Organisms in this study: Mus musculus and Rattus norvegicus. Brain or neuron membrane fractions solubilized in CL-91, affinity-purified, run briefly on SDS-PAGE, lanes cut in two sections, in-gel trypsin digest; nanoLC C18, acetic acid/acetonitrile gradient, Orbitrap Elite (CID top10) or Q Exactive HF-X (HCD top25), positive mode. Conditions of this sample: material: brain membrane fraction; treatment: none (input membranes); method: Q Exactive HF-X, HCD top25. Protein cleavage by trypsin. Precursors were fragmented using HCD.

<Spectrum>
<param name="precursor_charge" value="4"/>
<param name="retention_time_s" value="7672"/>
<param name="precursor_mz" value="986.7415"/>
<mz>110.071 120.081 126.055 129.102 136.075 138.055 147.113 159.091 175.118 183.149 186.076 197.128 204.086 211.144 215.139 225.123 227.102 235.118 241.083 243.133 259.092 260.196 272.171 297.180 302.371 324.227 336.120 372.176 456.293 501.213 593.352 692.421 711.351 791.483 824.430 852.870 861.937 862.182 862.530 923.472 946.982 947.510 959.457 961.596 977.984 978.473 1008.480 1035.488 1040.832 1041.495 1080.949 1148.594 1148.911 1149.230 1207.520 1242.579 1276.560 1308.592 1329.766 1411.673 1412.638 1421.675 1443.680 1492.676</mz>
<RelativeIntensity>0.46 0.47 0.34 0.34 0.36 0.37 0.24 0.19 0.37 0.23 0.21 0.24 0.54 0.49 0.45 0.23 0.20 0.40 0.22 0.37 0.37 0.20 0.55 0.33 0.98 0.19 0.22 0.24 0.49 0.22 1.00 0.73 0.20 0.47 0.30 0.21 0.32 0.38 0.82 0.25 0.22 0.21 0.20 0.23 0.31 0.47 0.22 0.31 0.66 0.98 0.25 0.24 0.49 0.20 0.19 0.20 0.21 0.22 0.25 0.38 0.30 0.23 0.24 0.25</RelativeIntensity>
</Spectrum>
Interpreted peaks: 175.118 y1; 272.171 y2; 456.293 y4; 593.352 y5; 297.180 y5^2; 692.421 y6; 791.483 y7; 862.530 y8; 961.596 y9; 1329.766 y13; 923.472 y17^2; 1443.680 y25^2; 1008.480 y26^3; 1040.832 y27^3; 1148.594 y30^3; 243.133 b2; 372.176 b3; 501.213 b4; 711.351 b6; 824.430 b7; 225.123 b2-18; 1041.495 b17-17^2; 1412.638 b23-17^2; 215.139 a2; 183.149 int. PL-28; 211.144 int. PL; 227.102 int. EP; 235.118 int. PH; 241.083 int. EE-18; 259.092 int. EE; 324.227 int. PLI; 110.071 Imm-H; 120.081 Imm-F; 136.075 Imm-Y; 1148.911 y30^3 M+1; 1149.230 y30^3 M+2
Likeliest peptide: ELEEPLIPHEFYEQC[Carbamidomethyl]IAHYESPEAAVAVVHALPR - high
Mods: carbamidomethylation on C15
Calculated monoisotopic mass: 3942.9251 Da
Mass error: +3.0 ppm
Matched intensity: 63%